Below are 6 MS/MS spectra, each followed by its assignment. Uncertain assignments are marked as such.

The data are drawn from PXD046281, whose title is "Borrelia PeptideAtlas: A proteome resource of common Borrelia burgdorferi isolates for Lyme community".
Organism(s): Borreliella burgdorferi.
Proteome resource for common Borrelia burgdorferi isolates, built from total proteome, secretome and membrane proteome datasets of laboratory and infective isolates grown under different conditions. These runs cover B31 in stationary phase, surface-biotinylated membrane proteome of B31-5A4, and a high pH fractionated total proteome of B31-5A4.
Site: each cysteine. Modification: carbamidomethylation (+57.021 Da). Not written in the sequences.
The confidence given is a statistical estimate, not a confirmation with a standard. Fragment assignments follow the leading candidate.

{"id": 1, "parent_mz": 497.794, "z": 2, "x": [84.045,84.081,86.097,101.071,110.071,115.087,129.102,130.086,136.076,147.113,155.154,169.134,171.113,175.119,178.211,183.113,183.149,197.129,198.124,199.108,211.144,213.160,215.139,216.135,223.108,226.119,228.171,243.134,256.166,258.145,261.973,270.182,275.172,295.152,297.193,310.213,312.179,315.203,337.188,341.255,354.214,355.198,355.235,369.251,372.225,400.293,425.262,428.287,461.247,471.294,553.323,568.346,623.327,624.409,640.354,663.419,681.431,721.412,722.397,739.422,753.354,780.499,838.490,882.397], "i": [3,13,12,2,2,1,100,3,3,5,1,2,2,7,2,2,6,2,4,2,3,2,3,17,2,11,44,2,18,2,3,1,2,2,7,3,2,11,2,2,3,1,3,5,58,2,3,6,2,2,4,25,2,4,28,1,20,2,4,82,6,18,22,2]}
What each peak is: y1 (147.113); y3 (315.203); y4 (428.287); b2 (228.171); y1-H2O (129.102); y1-NH3 (130.086); y3-H2O (297.193); y5-H3PO4++ (256.166); b2-NH3 (211.144); immonium K-NH3 (84.081); immonium L/I (86.097)
Matches: {"KVRT[Phospho]IPAK as its M+2 isotope": "almost certain, 99%"}
Measured neutral mass: 993.573 Da (M+2 peak)

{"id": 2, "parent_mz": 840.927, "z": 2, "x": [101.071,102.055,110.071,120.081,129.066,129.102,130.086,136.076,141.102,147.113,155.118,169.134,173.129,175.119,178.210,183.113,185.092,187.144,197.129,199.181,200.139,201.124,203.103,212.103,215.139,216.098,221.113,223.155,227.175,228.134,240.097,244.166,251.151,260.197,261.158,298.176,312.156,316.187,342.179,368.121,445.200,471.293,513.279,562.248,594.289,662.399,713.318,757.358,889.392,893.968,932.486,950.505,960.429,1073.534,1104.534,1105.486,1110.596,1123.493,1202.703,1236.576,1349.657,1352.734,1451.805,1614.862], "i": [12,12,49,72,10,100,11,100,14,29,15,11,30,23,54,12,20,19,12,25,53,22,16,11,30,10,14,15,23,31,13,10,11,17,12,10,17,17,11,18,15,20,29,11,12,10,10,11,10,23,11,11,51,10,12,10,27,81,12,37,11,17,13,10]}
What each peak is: none
Matches: unassigned
Measured neutral mass: 1679.839 Da

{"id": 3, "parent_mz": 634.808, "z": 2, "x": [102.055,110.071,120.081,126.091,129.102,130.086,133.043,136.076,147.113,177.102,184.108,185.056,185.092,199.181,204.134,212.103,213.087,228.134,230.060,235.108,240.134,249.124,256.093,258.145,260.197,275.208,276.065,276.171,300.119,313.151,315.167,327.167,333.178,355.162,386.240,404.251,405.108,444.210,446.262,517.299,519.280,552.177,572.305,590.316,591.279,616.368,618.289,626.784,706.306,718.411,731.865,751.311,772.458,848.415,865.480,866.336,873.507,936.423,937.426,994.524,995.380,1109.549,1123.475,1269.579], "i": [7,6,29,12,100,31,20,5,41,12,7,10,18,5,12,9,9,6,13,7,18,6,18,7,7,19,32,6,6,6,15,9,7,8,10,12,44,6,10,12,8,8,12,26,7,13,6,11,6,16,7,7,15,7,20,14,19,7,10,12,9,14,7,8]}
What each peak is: y1 (147.113); y2 (204.134); y3 (333.178); y4 (446.262); y5 (517.299); y6 (616.368); y8 (772.458); y9 (873.507); y1-H2O (129.102); y1-NH3 (130.086); y3-H2O (315.167); internal VTG-H2O (240.134); internal VTG (258.145); immonium E (102.055)
Matches: {"T[Phospho]DVTGVVALEGK": "highly likely, 95%"}
Measured neutral mass: 1267.601 Da

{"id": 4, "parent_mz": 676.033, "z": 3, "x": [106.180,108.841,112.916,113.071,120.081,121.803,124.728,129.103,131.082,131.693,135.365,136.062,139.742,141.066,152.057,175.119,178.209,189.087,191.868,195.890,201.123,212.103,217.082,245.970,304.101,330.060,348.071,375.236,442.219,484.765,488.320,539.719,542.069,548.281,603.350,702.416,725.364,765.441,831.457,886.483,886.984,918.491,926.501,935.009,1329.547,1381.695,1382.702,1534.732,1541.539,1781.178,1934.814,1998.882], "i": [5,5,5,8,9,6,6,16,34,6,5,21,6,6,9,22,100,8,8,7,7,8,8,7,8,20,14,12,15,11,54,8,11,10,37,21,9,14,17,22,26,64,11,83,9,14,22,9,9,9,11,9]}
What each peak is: none
Matches: none found
Measured neutral mass: 2025.077 Da

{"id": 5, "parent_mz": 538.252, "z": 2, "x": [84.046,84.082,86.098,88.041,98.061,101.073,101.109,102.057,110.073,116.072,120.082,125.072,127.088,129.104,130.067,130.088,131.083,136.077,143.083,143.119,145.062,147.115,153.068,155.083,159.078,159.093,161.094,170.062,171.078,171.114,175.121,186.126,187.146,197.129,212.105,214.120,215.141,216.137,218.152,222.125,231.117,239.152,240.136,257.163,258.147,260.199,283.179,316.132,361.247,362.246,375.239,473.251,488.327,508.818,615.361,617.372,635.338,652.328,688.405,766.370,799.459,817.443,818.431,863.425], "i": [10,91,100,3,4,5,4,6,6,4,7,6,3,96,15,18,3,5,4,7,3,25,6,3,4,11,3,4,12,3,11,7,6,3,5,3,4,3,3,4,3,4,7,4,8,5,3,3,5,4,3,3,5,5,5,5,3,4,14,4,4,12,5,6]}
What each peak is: y1 (147.115); y2 (260.199); b2 (258.147); y1-H2O (129.104); y1-NH3 (130.088); b2-H2O (240.136); a1 (101.109); immonium E-H2O (84.046); immonium K-NH3 (84.082); immonium L/I (86.098); immonium E (102.057); immonium Y (136.077)
Matches: {"KESY[Phospho]IN[Deamidated]LK": "about even, 60%", "KESY[Phospho]INLK as its M+1 isotope": "less likely, 20%", "KES[Phospho]YIN[Deamidated]LK": "less likely, 20%"}
Measured neutral mass: 1074.489 Da

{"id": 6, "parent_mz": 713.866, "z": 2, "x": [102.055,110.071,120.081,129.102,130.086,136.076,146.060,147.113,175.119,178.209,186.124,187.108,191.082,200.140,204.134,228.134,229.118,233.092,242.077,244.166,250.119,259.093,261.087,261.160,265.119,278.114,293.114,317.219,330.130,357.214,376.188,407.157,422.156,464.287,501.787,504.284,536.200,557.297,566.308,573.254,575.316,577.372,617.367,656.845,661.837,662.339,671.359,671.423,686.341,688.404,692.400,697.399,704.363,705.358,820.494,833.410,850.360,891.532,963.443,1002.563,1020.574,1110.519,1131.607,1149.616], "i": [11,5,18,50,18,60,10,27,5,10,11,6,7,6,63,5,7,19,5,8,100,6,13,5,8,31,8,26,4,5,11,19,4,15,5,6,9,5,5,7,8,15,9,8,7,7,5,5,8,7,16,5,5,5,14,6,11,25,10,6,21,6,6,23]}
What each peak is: none
Matches: no peptide assigned
Measured neutral mass: 1425.717 Da